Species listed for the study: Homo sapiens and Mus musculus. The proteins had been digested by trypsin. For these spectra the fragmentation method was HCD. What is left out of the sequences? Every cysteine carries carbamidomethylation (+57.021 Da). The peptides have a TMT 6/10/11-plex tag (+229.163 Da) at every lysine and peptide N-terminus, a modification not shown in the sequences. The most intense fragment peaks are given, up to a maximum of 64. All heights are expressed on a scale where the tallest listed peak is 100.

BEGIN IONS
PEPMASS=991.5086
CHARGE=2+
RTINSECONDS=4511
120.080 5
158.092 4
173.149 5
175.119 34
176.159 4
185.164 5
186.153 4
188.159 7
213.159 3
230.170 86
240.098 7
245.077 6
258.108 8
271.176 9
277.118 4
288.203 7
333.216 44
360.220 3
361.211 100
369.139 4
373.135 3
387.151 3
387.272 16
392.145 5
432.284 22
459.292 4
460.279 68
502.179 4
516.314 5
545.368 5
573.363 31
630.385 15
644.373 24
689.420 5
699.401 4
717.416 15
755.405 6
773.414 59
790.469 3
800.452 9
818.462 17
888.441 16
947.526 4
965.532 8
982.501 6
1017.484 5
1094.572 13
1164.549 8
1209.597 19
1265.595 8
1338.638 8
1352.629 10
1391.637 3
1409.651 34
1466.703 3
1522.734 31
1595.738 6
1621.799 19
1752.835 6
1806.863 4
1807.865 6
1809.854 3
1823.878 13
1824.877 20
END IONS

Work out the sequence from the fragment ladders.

The precursor sits at m/z 991.5086 with charge 2+, so the neutral mass is 1981.003 Da.

y series from the C-terminal end, starting value H2O + H+ (19.018):
y1 175.119: +156.101 = R
y2 288.203: +113.084 = L/I
y3 387.272: +99.069 = V
y4 516.314: +129.042 = E
y5 644.373: +128.059 = Q
y6 773.414: +129.041 = E
y7 888.441: +115.027 = D
y8 1017.484: +129.043 = E
y9 1164.549: +147.065 = F
y10 1265.595: +101.046 = T
y11 1352.629: +87.034 = S
y12 1409.651: +57.022 = G
y13 1522.734: +113.083 = L/I
y14 1621.799: +99.065 = V
End of the y ladder to MH+: 360.21 = M with the terminal +229.16

Starting from a proton (1.007), the b series reads from the N-terminus:
b1 361.211: +360.204 = M with the terminal +229.16
b2 460.279: +99.068 = V
b3 573.363: +113.084 = L/I
b4 630.385: +57.022 = G
b5 717.416: +87.031 = S
b6 818.462: +101.046 = T
b7 965.532: +147.070 = F
b8 1094.572: +129.040 = E
b9 1209.597: +115.025 = D
b10 1338.638: +129.041 = E
b11 1466.703: +128.065 = Q
b12 1595.738: +129.035 = E
End of the b ladder to MH+ - H2O: 368.26 = an open gap

The spectrum matches MVLGSTFEDEQEVIR, whose calculated mass is 1981.003 Da. The ladders do not distinguish L from I.

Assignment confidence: high, 99%
Matched peaks: F immonium = 120.080 | y1-NH3 = 158.092 | y1 = 175.119 | internal VL-CO = 185.164 | internal VL = 213.159 | intact tag = 230.170 | internal EQ-H2O = 240.098 | internal ED = 245.077 | internal EQ = 258.108 | y2-NH3 = 271.176 | internal FE = 277.118 | y2 = 288.203 | a1 = 333.216 | b1 = 361.211 | internal EQE-H2O = 369.139 | internal DEQ = 373.135 | internal EQE = 387.151 | y3 = 387.272 | internal FED = 392.145 | a2 = 432.284 | b2 = 460.279 | internal EDEQ = 502.179 | y4 = 516.314 | a3 = 545.368 | b3 = 573.363 | b4 = 630.385 | y5 = 644.373 | a5 = 689.420 | b5-H2O = 699.401 | b5 = 717.416 | y6-H2O = 755.405 | y6 = 773.414 | a6 = 790.469 | b6-H2O = 800.452 | b6 = 818.462 | y7 = 888.441 | b7-H2O = 947.526 | b7 = 965.532 | precursor-H2O++ = 982.501 | y8 = 1017.484 | b8 = 1094.572 | y9 = 1164.549 | b9 = 1209.597 | y10 = 1265.595 | b10 = 1338.638 | y11 = 1352.629 | y12-H2O = 1391.637 | y12 = 1409.651 | b11 = 1466.703 | y13 = 1522.734 | b12 = 1595.738 | y14 = 1621.799